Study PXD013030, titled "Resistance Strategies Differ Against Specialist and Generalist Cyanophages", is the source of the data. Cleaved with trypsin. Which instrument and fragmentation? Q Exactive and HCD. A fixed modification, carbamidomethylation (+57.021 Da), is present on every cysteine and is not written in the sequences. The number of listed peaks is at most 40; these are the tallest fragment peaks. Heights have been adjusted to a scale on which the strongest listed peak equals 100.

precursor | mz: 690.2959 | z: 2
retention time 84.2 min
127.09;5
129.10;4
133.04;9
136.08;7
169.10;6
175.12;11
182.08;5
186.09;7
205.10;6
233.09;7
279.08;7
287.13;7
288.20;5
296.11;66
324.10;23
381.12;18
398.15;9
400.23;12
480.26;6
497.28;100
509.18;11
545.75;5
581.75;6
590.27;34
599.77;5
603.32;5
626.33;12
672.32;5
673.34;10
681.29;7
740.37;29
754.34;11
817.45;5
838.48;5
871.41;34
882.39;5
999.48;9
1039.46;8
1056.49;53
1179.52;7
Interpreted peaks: 175.12 (y_1); 400.23 (y_4); 497.28 (y_5); 626.33 (y_6); 740.37 (y_7); 871.41 (y_8); 999.48 (y_9); 1056.49 (y_10); 324.10 (b_2); 381.12 (b_3); 509.18 (b_4); 480.26 (y_5-17); 1039.46 (y_10-17); 133.04 (a_1); 296.11 (a_2); 681.29 (prec-18^2); 186.09 (GQ internal); 136.08 (immonium Y)
Candidates, best first:
  CYGQMNEPPGAR	confident, 99%
Molecular formula: C56H86N18O19S2
Error: +1.0 ppm
Share of listed intensity explained: 72%
Backbone bonds with an ion: 8 of 11
Observed mass: 1378.577 Da